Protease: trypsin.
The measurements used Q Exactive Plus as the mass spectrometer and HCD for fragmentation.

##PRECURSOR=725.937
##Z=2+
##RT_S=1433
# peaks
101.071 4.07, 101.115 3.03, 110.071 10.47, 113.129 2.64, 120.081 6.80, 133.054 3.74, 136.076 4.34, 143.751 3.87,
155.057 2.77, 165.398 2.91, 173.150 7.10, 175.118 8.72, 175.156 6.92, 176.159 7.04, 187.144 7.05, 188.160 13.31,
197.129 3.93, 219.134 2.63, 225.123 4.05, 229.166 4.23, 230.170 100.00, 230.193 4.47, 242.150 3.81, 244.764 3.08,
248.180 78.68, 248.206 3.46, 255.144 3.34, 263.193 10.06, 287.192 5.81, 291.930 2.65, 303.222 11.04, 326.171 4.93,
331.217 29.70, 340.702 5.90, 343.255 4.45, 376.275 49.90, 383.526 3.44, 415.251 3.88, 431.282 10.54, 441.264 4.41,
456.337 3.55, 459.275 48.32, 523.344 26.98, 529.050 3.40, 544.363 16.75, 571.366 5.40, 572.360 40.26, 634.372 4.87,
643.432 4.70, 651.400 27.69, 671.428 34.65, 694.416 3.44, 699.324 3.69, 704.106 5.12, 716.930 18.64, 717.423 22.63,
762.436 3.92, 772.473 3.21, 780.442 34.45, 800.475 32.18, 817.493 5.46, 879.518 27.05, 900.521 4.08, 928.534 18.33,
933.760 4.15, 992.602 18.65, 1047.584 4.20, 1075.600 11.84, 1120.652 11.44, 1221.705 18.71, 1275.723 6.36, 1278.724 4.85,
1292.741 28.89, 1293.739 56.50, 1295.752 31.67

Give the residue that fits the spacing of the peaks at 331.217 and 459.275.
The distance between the peaks is 128.058, which fits the residue mass of glutamine (Q), 128.059.

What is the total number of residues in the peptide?
8 residues.

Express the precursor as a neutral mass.
1449.859 Da, obtained as 2 × (m/z − 1.00728).

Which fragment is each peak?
{"y(1)+ +K[TMT6plex]": 376.275, "y(2)+ +F": 523.344, "y(3)+ +Q": 651.400, "y(4)+ +E": 780.442, "y(5)+ +V": 879.518, "y(6)+ +L": 992.602, "y(7)+ +Q": 1120.652, "b(1)+ +[TMT6plex]-T": 331.217, "b(2)+ +Q": 459.275, "b(3)+ +L": 572.360, "b(4)+ +V": 671.428, "b(5)+ +E": 800.475, "b(6)+ +Q": 928.534, "b(7)+ +F": 1075.600, "y(3)-NH3+": 634.372, "y(4)-H2O+": 762.436, "b(2)-H2O+": 441.264, "a(1)+": 303.222, "a(2)+": 431.282, "a(3)+": 544.363, "a(4)+": 643.432, "a(5)+": 772.473, "prec-H2O++": 716.930, "prec-NH3++": 717.423, "int(QL)": 242.150, "immonium Q": 101.071, "immonium F": 120.081, "tag ion": 230.170}

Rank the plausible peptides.
[TMT6plex]-TQLVEQFK[TMT6plex]
Estimated confidence: firm, 99%

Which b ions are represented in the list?
b1, b2, b3, b4, b5, b6 and b7.

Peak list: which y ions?
y1, y2, y3, y4, y5, y6 and y7.

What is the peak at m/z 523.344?
m/z 523.344, ion y(2)+, the last 2 residues (FK), charge 1+.

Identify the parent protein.
SLIT-ROBO Rho GTPase-activating protein 3 (SRGAP3, A0A1D5PJ10), residues 26 to 33 (other genes whose proteins hold it: 1).